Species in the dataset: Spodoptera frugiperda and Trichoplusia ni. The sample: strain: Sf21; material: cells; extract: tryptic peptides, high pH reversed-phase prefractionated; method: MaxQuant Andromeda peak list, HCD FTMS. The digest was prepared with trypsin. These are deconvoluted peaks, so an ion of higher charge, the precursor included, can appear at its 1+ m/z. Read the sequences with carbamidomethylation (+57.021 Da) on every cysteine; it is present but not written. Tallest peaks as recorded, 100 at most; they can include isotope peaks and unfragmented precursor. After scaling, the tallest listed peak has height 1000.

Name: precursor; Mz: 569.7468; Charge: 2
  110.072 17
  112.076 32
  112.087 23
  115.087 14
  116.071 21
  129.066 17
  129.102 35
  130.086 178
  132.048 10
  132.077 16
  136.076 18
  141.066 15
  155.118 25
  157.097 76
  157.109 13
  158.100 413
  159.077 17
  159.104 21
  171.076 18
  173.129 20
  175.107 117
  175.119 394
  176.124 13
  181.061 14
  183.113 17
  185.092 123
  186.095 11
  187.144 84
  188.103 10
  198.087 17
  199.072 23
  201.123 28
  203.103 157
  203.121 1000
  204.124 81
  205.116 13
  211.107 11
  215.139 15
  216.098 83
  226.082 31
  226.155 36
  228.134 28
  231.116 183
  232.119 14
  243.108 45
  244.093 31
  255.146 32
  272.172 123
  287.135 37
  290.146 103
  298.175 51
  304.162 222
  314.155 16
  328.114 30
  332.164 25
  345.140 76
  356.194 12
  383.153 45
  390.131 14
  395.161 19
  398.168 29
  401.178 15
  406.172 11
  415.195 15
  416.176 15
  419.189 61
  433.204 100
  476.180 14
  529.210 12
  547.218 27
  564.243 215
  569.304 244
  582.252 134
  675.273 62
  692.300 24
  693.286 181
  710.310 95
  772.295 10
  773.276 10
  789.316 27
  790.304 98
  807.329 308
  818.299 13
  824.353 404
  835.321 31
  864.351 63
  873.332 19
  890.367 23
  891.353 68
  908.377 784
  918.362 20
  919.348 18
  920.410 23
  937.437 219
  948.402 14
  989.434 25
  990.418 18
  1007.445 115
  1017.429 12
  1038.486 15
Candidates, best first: {"MVTNEMEER": 0.99}
Molecular formula: C44H75N13O18S2 | Monoisotopic mass: 1137.4794 Da | Precursor error: -0.3 ppm | Cleavages seen: 8 of 8 | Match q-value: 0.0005
Peaks accounted for: 112.087 [R-17 immonium] | 157.109 [y1-18] | 173.129 [int(VT-28)] | 175.119 [y1] | 176.124 [y1+i] | 183.113 [int(VT-18)] | 188.103 [int(TN-28)] | 198.087 [int(TN-18)] | 201.123 [int(VT)] | 203.121 [a2] | 204.124 [a2+i] | 216.098 [int(TN)] | 226.082 [int(NE-18)] | 231.116 [b2] | 232.119 [b2+i] | 244.093 [int(NE)] | 287.135 [y2-17] | 304.162 [y2] | 314.155 [b3-18] | 332.164 [b3] | 345.140 [int(TNE)] | 390.131 [int(EME)] | 395.161 [y6-18^2] | 415.195 [y3-18] | 416.176 [y3-17] | 433.204 [y3] | 476.180 [int(TNEM)] | 547.218 [y4-17] | 564.243 [y4] | 675.273 [y5-18] | 693.286 [y5] | 789.316 [y6-18] | 790.304 [y6-17] | 807.329 [y6] | 818.299 [b7-17] | 890.367 [y7-18] | 891.353 [y7-17] | 908.377 [y7] | 989.434 [y8-18] | 990.418 [y8-17] | 1007.445 [y8]